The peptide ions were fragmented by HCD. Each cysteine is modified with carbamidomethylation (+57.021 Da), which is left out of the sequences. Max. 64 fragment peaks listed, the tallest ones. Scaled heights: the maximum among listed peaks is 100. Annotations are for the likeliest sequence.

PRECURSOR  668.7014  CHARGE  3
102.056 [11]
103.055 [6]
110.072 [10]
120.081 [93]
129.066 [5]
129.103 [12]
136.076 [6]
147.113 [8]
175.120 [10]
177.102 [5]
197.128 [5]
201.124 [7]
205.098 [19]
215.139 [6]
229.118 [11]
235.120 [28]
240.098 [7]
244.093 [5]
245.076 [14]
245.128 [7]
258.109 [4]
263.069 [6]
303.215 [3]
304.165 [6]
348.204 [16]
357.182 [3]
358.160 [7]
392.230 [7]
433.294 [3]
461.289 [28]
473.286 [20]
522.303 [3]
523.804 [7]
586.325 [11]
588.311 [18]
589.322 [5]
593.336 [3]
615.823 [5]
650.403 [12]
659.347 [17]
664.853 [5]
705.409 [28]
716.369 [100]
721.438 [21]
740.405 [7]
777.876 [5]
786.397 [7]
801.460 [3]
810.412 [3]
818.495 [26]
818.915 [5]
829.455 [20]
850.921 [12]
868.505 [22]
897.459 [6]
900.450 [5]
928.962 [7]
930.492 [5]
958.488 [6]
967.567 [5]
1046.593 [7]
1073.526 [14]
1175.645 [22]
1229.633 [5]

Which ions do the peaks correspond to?
y1 +R	175.120
y4 +VQA	473.286
y5 +D	588.311
y6 +A	659.347
y7 +G	716.369
y8 +I	829.455
y9 +E	958.488
y10 +D	1073.526
b2 +PH	235.120
b3 +I	348.204
b4 +I	461.289
b6 +PF	705.409
b7 +I	818.495
b9(2+) +LD	523.804
b10 +E	1175.645
a4	433.294
internal-GA	129.066
internal-LD-CO	201.124
internal-LD	229.118
internal-GAD	244.093
internal-DE	245.076
internal-PF	245.128
internal-LDE	358.160
internal-PFILD	586.325
Imm-E	102.056
Imm-H	110.072
Imm-F	120.081

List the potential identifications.
PHIIPFILDEIGADVQAR
Probability: 99%

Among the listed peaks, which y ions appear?
y1, y4, y5, y6, y7, y8, y9 and y10.

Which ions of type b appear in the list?
b2, b3, b4, b6, b7, b9 and b10.